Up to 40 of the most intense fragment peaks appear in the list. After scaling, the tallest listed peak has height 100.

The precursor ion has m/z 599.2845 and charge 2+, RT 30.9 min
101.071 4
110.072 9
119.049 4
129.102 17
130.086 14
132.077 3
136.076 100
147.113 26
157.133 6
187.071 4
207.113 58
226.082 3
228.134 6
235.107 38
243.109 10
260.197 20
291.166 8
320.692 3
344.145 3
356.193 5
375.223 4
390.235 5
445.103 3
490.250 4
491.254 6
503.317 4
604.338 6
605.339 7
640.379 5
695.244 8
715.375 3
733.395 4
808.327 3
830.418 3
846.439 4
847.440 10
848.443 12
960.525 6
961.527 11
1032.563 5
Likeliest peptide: C(+39.99)DEGLHLVGSK
Certainty: more likely than not
Peak labels: 110.072 is imm. H; 129.102 is y1-18; 130.086 is y1-17; 147.113 is y1; 291.166 is y3; 320.692 is y6^2; 390.235 is y4; 445.103 is b4; 503.317 is y5; 640.379 is y6; 695.244 is b6; 808.327 is b7

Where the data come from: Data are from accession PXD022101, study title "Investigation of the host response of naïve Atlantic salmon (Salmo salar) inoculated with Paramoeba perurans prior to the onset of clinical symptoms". Sample source (organism): Salmo salar. Experimental condition: material: blood serum. The digesting enzyme was trypsin. Acquisition: HCD on Q Exactive.